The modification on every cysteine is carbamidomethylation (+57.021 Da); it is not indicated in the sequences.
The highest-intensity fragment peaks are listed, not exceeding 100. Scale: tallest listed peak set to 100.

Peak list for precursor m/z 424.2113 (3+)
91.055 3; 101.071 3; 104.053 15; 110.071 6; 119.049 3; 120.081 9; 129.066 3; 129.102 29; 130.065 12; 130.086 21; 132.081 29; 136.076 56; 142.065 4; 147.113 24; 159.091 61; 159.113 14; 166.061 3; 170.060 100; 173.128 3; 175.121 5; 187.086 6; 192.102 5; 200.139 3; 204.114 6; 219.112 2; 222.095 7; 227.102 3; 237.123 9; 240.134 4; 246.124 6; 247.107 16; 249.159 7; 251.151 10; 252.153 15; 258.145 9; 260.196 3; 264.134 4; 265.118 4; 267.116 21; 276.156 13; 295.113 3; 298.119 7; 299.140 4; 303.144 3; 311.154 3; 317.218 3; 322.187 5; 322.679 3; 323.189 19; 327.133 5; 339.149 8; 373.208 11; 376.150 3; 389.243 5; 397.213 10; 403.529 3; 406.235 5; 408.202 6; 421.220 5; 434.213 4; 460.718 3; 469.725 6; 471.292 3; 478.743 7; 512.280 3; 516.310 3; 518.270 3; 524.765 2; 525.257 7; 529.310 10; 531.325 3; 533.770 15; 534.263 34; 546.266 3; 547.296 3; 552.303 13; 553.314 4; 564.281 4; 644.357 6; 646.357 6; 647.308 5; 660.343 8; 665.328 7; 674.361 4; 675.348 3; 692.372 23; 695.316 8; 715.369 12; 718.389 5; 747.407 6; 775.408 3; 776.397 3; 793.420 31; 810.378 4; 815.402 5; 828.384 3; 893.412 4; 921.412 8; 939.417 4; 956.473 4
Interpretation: WQYTYRPEK [0.99]
PTMs: none
Chemical formula: C60H83N15O16
Mass error: -1.7 ppm
Matched intensity: 41%
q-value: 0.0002
Protein: DUF2490 domain-containing protein (PBR_2797, D8DZH3)
Protein positions: 125-133
Order not shown by the fragments: W1-Q2
Fragment ions: 101.071 -> imm. Q | 129.102 -> y1-18 | 130.086 -> y1-17 | 136.076 -> imm. Y | 147.113 -> y1 | 159.091 -> imm. W | 258.145 -> y2-18 | 276.156 -> y2 | 298.119 -> b2-17 | 373.208 -> y3 | 397.213 -> y6^2 | 421.220 -> internal TYR | 478.743 -> y7^2 | 512.280 -> y4-17 | 518.270 -> internal TYRP | 529.310 -> y4 | 533.770 -> y8-18^2 | 534.263 -> y8-17^2 | 546.266 -> internal YRPE | 674.361 -> y5-18 | 675.348 -> y5-17 | 692.372 -> y5 | 775.408 -> y6-18 | 776.397 -> y6-17 | 793.420 -> y6

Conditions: Origin (species): Segatella baroniae B14. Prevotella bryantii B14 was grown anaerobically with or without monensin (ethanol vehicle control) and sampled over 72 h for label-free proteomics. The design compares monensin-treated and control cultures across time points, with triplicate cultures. Protein extraction, SDS-PAGE, in-gel tryptic digest, STAGE tips; nano-LC (C18, 110 min gradient) on Q Exactive HF-X, label-free quantification with MaxQuant. Sample conditions: strain: B14; material: cells; medium: M2-B. Digestion was done with trypsin. Fragmentation method: HCD.